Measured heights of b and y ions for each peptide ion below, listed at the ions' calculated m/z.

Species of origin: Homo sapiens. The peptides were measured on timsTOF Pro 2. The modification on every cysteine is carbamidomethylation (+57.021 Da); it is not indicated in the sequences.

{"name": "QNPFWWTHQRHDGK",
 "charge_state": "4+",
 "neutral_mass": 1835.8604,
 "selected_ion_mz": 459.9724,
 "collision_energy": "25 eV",
 "ions": {"319.161": [51, "y3"],"439.223": [69, "y7²⁺"],"456.220": [46, "y4"],"487.230": [75, "b4"],"489.747": [100, "y8²⁺"],"582.786": [22, "y9²⁺"],"612.321": [5, "y5"],"613.281": [74, "b9²⁺"],"675.826": [82, "y10²⁺"],"740.380": [33, "y6"],"749.360": [47, "y11²⁺"],"859.389": [55, "b6"],"877.439": [44, "y7"],"978.486": [35, "y8"],"1164.566": [28, "y9"]}}

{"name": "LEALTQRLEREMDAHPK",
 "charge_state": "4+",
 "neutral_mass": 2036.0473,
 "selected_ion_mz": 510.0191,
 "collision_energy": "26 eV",
 "ions": {"243.134": [66, "b2"],"244.166": [100, "y2"],"452.262": [53, "y4"],"613.303": [56, "y10²⁺"],"793.404": [48, "b13²⁺"],"812.462": [53, "b7"],"828.922": [57, "b14²⁺"]}}

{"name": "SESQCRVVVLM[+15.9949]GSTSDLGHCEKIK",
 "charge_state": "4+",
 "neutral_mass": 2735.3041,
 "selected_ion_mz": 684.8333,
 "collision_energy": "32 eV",
 "ions": {"304.114": [28, "b3"],"339.186": [47, "y5²⁺"],"374.656": [45, "b6²⁺"],"407.716": [44, "y6²⁺"],"424.190": [58, "b7²⁺"],"436.226": [47, "y7²⁺"],"473.724": [100, "b8²⁺"],"492.768": [41, "y8²⁺"],"523.258": [16, "b9²⁺"],"550.282": [36, "y9²⁺"],"579.800": [41, "b10²⁺"],"593.798": [89, "y10²⁺"],"653.318": [36, "b11²⁺"],"677.365": [48, "y5"],"681.829": [42, "b12²⁺"],"687.838": [53, "y12²⁺"],"716.348": [79, "y13²⁺"],"748.304": [37, "b6"],"789.866": [50, "y14²⁺"],"814.424": [45, "y6"],"819.385": [22, "b15²⁺"],"846.408": [44, "y15²⁺"],"847.373": [44, "b7"],"895.942": [31, "y16²⁺"],"933.440": [13, "b17²⁺"],"945.477": [21, "y17²⁺"],"946.441": [23, "b8"],"961.951": [27, "b18²⁺"],"984.530": [29, "y8"],"1045.510": [18, "b9"],"1158.594": [30, "b10"],"1186.589": [28, "y10"]}}

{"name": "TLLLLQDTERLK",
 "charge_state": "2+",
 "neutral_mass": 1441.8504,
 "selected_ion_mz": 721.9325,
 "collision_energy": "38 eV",
 "ions": {"215.139": [52, "b2"],"328.223": [100, "b3"],"554.391": [54, "b5"],"646.388": [95, "y5"],"889.474": [83, "y7"],"1002.558": [60, "y8"],"1115.642": [32, "y9"],"1228.726": [38, "y10"]}}

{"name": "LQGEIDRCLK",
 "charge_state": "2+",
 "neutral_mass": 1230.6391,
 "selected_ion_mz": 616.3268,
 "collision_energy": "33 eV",
 "ions": {"428.214": [77, "b4"],"576.329": [92, "y4"],"656.325": [75, "b6"],"691.356": [45, "y5"],"804.440": [19, "y6"],"812.426": [35, "b7"],"933.482": [100, "y7"],"972.457": [38, "b8"],"990.504": [68, "y8"],"1085.541": [96, "b9"],"1118.562": [36, "y9"]}}

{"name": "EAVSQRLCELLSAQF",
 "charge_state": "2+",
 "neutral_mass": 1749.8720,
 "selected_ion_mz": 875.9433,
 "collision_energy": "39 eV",
 "ions": {"294.145": [72, "y2"],"365.182": [54, "y3"],"452.214": [62, "y4"],"565.298": [26, "y5"],"671.347": [63, "b6"],"678.382": [100, "y6"],"784.431": [75, "b7"],"807.425": [30, "y7"],"944.462": [35, "b8"],"967.455": [62, "y8"],"1073.504": [50, "b9"],"1080.539": [28, "y9"],"1186.589": [33, "b10"],"1236.641": [36, "y10"],"1299.673": [45, "b11"],"1386.705": [36, "b12"],"1451.731": [13, "y12"],"1457.742": [27, "b13"]}}